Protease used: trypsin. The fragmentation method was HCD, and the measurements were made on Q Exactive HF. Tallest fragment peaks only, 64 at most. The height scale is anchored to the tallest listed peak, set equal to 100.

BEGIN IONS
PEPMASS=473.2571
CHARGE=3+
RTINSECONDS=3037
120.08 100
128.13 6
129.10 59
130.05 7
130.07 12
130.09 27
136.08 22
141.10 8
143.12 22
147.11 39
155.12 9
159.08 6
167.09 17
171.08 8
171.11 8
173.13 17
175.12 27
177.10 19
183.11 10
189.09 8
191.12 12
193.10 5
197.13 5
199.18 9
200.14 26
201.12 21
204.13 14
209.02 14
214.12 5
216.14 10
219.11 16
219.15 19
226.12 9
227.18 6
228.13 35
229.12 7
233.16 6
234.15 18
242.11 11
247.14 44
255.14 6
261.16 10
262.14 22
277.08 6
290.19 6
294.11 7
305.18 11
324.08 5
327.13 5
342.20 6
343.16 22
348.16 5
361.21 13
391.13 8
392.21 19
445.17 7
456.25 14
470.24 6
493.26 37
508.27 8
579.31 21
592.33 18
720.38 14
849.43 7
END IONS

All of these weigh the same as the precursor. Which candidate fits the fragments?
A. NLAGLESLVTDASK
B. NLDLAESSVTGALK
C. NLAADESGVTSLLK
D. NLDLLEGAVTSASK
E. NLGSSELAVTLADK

Answer: D
Per candidate, the matched b and y ions number 4 for A, 4 for B, 2 for C, 11 for D and 4 for E.

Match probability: 0.99
Fragment assignments: 129.10 y1-H2O; 147.11 y1; 493.26 y5; 228.13 b2; 130.09 y1-NH3; 200.14 a2; 343.16 b3; 392.21 y4; 592.33 y6; 234.15 y2; 720.38 y8; 456.25 b4; 305.18 y3; 216.14 y2-H2O; 849.43 y9; 342.20 int(LDL)